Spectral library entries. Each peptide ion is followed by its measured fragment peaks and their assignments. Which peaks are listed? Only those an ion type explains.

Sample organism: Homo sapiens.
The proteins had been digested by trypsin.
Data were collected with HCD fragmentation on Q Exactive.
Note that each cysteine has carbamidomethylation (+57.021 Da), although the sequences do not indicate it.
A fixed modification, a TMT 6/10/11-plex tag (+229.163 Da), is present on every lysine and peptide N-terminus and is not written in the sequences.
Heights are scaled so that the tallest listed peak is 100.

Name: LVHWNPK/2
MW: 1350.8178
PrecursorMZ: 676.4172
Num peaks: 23
110.072 43 H immonium
159.092 4 W immonium
230.171 100 cleaved tag
237.135 6 int(VH)
315.260 20 a1
324.145 2 int(HW)
343.255 42 b1
376.277 36 y1
414.331 7 a2
423.214 2 int(VHW)
438.190 4 int(HWN)
442.324 30 b2
473.329 61 y2
551.386 6 a3
569.359 2 y3-H2O
570.350 2 y3-NH3
579.382 22 b3
587.374 17 y3
765.461 7 b4
773.449 14 y4
851.509 3 a5
879.503 12 b5
910.505 9 y5
Chance of being right: 0.99

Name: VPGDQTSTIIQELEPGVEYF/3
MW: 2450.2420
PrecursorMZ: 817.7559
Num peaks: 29
101.072 11 Q immonium
102.055 10 E immonium
120.081 40 F immonium
136.076 100 Y immonium
166.087 23 y1
230.171 29 cleaved tag
254.150 28 int(PGV)
284.125 6 int(EPG)
286.140 7 int(GVE)
301.245 10 a1
329.151 21 y2
329.239 46 b1
371.193 16 int(IQE)
383.193 42 int(EPGV)
398.169 6 int(PGDQ)
483.316 7 b3
546.257 11 int(PGVEY)
598.341 33 b4
711.337 17 y6
726.399 29 b5
827.448 14 b6
896.468 7 b7-H2O
914.480 10 b7
997.516 37 b8-H2O
1015.528 28 b8
1110.609 9 b9-H2O
1128.615 31 b9
1241.694 14 b10
1480.776 10 b12-H2O
Chance of being right: 0.99